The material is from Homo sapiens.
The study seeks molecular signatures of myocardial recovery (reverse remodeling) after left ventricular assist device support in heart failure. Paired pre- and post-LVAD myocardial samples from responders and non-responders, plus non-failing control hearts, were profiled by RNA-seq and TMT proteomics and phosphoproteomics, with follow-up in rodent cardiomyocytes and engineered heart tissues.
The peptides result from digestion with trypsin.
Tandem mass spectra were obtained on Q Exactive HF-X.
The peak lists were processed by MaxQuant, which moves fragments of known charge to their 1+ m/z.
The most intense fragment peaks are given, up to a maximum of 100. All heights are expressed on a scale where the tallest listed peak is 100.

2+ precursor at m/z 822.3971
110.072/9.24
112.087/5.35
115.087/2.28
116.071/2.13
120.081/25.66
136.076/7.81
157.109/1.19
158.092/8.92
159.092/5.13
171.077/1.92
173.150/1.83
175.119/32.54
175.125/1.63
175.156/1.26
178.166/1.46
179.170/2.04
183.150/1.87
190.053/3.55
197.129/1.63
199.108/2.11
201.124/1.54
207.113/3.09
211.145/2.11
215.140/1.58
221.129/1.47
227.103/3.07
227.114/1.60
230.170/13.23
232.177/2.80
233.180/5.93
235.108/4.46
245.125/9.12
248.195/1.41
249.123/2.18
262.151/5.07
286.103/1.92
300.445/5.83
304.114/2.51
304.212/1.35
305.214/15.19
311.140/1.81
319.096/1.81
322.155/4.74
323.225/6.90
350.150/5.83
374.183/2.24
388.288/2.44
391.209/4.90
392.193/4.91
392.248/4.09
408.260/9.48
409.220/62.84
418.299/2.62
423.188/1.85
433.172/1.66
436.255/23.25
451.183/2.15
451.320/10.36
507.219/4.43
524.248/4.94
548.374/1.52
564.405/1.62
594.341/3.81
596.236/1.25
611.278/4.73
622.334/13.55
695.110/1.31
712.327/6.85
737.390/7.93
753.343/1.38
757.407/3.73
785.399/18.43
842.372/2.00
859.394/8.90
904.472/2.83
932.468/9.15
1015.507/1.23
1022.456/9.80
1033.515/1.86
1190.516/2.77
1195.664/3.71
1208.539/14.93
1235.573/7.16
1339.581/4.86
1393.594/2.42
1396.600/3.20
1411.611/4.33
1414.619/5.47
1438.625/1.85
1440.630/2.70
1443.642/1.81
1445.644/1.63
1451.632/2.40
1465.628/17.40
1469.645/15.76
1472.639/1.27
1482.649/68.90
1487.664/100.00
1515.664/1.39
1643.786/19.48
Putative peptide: [+304.2071]-MWYFTSDFSR (confidence 99%)
Formula: C71[13C]7H107N15[15N]2O20S
Protein match: Trimethyllysine dioxygenase, mitochondrial (TMLHE, Q9NVH6)
Position in protein: 220-229
Protein's organism: Homo sapiens
Observed mass: 1642.780 Da
Residues the ladder does not order: none
Ions assigned:
- 409.220: y3
- 175.119: y1
- 120.081: imm F
- 436.255: b1
- 1643.786: precursor
- 785.399: b3
- 305.214: tag ion
- 1208.539: y9
- 622.334: b2
- 1022.456: y8
- 408.260: a1
- 932.468: b4
- 245.125: y2-NH3
- 158.092: y1-NH3
- 859.394: y7
- 136.076: imm Y
- 1235.573: b7
- 712.327: y6
- 350.150: int WY
- 112.087: imm R-NH3
- 159.092: imm W
- 262.151: y2
- 524.248: y4
- 392.193: y3-NH3
- 391.209: y3-H2O
- 322.155: int WY-CO
- 611.278: y5
- 235.108: int FS
- 507.219: y4-NH3
- 594.341: a2
- 757.407: a3
- 207.113: int FS-CO
- 904.472: a4
- 304.114: int TSD
- 249.123: int FT
- 451.183: int FTSD
- 842.372: y7-NH3
- 286.103: int TSD-H2O
- 1033.515: b5
- 311.140: int YF
- 221.129: int FT-CO
- 1015.507: b5-H2O
- 157.109: y1-H2O